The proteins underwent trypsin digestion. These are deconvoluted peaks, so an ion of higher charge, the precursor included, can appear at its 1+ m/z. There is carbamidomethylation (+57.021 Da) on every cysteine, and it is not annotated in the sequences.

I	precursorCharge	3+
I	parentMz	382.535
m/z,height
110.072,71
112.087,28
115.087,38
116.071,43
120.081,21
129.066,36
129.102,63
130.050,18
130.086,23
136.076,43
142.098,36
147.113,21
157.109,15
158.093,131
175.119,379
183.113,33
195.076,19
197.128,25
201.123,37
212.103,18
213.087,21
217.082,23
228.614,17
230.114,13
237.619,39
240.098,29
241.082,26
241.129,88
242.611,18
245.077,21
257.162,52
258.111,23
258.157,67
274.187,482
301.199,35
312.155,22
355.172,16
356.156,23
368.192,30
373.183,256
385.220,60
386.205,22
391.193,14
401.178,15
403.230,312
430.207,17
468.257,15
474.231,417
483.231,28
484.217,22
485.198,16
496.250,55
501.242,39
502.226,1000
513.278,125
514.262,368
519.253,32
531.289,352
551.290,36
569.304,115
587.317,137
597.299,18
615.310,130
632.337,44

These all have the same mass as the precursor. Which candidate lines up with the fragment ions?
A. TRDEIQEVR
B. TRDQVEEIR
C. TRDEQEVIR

Answer: A

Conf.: high
Fragment ions: 175.119 y1; 274.187 y2; 403.230 y3; 531.289 y4; 258.157 b2; 373.183 b3; 502.226 b4; 615.310 b5; 157.109 y1-18; 158.093 y1-17; 257.162 y2-17; 385.220 y3-18; 386.205 y3-17; 513.278 y4-18; 514.262 y4-17; 241.129 b2-17; 355.172 b3-18; 356.156 b3-17; 484.217 b4-18; 485.198 b4-17; 242.611 b4-18^2+; 597.299 b5-18; 474.231 a4; 587.317 a5; 217.082 int DE-28; 230.114 int QE-28; 240.098 int QE-18; 245.077 int DE; 258.111 int QE; 401.178 int RDE; 112.087 imm R-17